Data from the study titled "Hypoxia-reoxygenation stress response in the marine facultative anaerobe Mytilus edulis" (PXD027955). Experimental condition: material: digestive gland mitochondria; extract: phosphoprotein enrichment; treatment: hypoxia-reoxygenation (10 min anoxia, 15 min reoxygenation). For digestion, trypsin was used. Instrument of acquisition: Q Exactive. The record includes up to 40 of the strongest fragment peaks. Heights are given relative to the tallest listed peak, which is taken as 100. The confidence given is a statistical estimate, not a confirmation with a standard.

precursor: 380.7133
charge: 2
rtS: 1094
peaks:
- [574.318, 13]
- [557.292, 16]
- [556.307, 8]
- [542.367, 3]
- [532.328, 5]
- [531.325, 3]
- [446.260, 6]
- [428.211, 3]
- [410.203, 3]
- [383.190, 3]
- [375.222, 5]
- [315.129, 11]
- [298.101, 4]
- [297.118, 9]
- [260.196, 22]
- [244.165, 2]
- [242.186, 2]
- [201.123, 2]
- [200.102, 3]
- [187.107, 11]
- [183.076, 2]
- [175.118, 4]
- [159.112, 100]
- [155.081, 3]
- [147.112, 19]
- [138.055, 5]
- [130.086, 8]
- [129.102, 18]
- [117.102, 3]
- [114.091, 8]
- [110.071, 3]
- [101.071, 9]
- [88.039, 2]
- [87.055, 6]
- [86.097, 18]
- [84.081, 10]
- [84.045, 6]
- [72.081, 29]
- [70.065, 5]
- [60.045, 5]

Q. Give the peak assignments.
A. 60.05 (a1) | 72.08 (Imm-V) | 84.05 (Imm-Q-NH3) | 84.08 (Imm-K-NH3) | 86.10 (Imm-L/I) | 88.04 (Imm-D) | 101.07 (Imm-Q) | 129.10 (y1-H2O) | 130.09 (y1-NH3) | 147.11 (y1) | 159.11 (a2) | 187.11 (b2) | 200.10 (internal QA) | 242.19 (y2-H2O) | 260.20 (y2) | 315.13 (internal QAD) | 375.22 (y3) | 428.21 (internal QADI) | 446.26 (y4) | 556.31 (y5-H2O) | 557.29 (y5-NH3) | 574.32 (y5)

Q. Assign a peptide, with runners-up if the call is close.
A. {"SVQADIK": "firm, 99%"}

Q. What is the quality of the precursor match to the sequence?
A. The computed m/z is 380.7136; the error is therefore -0.8 ppm.

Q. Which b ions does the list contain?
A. b2.

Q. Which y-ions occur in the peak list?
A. y1, y2, y3, y4 and y5.

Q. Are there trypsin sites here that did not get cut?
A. No missed cleavages.